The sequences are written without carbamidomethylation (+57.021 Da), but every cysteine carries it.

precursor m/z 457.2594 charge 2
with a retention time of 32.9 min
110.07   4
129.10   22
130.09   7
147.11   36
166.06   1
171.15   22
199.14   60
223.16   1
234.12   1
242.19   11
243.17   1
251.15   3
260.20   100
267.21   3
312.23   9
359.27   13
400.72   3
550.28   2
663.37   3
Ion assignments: 147.11 = y1 +K, 550.28 = y5, 663.37 = y6 +L, 400.72 = y7^2 +H, 251.15 = b2 +LH, 129.10 = y1-H2O, 130.09 = y1-NH3, 223.16 = a2, 110.07 = Imm-H
Peptide call: LHLSQTSK
ID confidence: secure
Calculated monoisotopic mass: 912.5029 Da | Mass error: +1.5 ppm | Matched intensity: 27% | Bond coverage: 4 of 7 | Measured neutral mass: 912.504 Da

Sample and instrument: The digesting enzyme was trypsin. The measurements used Orbitrap Exploris 480 as the mass spectrometer and HCD for fragmentation.